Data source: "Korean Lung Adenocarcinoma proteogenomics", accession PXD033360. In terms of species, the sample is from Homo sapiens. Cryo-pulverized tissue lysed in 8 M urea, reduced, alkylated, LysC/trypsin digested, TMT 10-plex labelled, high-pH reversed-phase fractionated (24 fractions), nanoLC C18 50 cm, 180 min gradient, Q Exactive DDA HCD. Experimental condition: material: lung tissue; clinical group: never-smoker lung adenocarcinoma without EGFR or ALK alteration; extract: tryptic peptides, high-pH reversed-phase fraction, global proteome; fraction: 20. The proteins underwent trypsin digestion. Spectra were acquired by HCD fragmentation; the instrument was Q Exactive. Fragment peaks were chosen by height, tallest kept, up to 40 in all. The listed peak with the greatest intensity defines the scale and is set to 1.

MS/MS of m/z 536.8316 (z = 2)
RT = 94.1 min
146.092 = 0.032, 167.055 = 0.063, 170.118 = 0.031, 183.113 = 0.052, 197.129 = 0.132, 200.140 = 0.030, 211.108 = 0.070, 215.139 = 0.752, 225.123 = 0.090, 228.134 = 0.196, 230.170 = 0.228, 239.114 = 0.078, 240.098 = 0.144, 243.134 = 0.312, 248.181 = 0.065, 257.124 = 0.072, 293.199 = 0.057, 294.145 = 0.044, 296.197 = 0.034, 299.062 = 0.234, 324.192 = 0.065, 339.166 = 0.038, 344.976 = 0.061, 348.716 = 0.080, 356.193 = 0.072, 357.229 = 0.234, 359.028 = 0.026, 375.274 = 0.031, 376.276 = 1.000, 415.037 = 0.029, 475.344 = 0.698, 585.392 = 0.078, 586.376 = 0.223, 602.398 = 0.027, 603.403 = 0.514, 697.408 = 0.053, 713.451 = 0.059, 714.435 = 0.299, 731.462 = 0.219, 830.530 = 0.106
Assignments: {"y1 +K[TMT6plex]": 376.276, "y2 +V": 475.344, "y3 +Q": 603.403, "y4 +Q": 731.462, "y5 +V": 830.530, "b2 +EI": 243.134, "y3-H2O": 585.392, "y3-NH3": 586.376, "y4-H2O": 713.451, "y4-NH3": 714.435, "b2-H2O": 225.123, "b3-H2O": 324.192, "a2": 215.139, "int(VQ-CO)": 200.140, "int(VQ)": 228.134, "int(QQ)": 257.124, "int(VQQ)": 356.193, "whole tag": 230.170}
Match: EIVQQVK[TMT6plex] - very strong, 99%
Precursor error: -0.4 ppm
Cleavages seen: 5 of 6
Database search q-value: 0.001
Protein's organism: Homo sapiens
Precursor neutral mass: 1071.649 Da
Stretches of unproven order: E1-I2